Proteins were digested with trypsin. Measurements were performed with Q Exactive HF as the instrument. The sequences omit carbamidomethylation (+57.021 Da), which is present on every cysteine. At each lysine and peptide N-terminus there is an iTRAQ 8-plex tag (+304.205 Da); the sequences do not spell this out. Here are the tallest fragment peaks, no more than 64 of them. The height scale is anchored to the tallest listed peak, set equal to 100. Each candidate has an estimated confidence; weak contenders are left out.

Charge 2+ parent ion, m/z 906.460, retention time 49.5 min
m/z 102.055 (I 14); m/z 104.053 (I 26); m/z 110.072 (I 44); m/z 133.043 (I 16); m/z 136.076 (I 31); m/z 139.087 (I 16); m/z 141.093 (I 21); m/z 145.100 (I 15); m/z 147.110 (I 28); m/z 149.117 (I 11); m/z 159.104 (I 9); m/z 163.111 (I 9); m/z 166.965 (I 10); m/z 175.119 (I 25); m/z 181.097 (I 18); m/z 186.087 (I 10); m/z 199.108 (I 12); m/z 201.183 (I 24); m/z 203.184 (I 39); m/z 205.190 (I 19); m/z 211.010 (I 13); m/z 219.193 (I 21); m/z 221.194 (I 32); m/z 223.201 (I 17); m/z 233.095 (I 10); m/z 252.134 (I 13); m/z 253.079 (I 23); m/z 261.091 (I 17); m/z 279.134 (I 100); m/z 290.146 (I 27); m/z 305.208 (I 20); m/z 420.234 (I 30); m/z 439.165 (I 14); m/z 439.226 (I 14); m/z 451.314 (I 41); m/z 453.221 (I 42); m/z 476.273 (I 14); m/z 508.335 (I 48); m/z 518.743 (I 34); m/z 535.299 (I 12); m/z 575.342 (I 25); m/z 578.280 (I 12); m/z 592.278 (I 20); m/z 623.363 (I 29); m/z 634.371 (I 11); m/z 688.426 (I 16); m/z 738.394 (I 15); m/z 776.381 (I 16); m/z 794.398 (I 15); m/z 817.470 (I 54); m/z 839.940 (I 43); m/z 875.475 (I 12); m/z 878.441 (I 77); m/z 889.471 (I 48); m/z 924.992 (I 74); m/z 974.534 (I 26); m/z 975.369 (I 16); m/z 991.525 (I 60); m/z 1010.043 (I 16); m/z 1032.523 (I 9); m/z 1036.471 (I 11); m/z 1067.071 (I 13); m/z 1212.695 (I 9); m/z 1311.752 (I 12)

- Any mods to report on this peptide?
  The answer is no.

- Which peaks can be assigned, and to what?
  m/z 102.055: imm(E)
m/z 133.043: imm(C(cam))
m/z 136.076: imm(Y)
m/z 279.134: y2
m/z 439.165: y3
m/z 535.299: b2
m/z 634.371: b3
m/z 878.441: b5
m/z 991.525: b6

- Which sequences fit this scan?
  * TEVEDIPTALCPY (99%)

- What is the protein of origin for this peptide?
  Splicing factor 3B subunit 3 (C7M84_002322, A0A3R7PPX7), residues 299 to 311.

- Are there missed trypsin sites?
  Count: 0.

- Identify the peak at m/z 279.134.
  m/z: 279.134 | Ion: y2 | Description: the last 2 residues (PY), charge 1+

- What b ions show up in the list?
  b2, b3, b5 and b6.